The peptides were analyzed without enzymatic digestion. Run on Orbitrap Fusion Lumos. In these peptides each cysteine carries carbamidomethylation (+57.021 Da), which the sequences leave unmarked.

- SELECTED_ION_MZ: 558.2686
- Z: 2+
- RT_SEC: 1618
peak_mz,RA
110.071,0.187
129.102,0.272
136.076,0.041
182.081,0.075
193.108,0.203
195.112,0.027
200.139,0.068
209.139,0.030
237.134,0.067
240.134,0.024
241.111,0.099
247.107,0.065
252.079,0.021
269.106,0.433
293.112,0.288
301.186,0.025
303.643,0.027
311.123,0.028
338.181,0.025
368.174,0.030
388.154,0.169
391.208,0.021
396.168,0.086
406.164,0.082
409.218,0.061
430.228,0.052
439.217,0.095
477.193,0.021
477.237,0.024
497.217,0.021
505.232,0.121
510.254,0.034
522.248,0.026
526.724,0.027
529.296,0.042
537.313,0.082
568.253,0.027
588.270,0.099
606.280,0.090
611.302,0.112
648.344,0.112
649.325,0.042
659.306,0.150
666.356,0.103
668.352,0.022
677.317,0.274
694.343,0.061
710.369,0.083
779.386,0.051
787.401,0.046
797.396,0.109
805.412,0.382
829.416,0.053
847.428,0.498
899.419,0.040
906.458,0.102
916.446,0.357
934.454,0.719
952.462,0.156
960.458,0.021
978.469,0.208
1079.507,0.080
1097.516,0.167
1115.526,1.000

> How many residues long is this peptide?
9 residues in total.

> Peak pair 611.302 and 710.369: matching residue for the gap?
Gap: 99.067 | Match: valine (V) | Residue mass: 99.068

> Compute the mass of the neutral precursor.
Result 1114.523 Da; calc: (m/z − 1.00728) × 2.

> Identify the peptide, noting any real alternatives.
HMHVTAKEY
Probability correct: 99%
Competing matches: none close

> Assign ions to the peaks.
110.071 is Imm-H, 136.076 is Imm-Y, 182.081 is y1, 200.139 is internal AK, 209.139 is internal HV-CO, 237.134 is internal HV, 241.111 is a2, 269.106 is b2, 293.112 is y2-H2O, 301.186 is internal TAK, 303.643 is b5^2, 311.123 is y2, 338.181 is internal HVT, 368.174 is internal MHV, 388.154 is b3-H2O, 406.164 is b3, 409.218 is internal HVTA, 430.228 is internal TAKE, 439.217 is y3, 477.237 is a4, 505.232 is b4, 510.254 is y4, 588.270 is b5-H2O, 606.280 is b5, 611.302 is y5, 649.325 is a6, 659.306 is b6-H2O, 677.317 is b6, 710.369 is y6, 787.401 is b7-H2O, 805.412 is b7, 829.416 is y7-H2O, 847.428 is y7, 906.458 is a8, 916.446 is b8-H2O, 934.454 is b8, 960.458 is y8-H2O, 978.469 is y8, 1115.526 is parent

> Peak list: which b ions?
b2, b3, b4, b5, b6, b7 and b8.

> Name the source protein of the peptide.
Translation initiation factor eIF2B subunit epsilon (EIF2B5, Q13144, Homo sapiens), residues 288 to 296.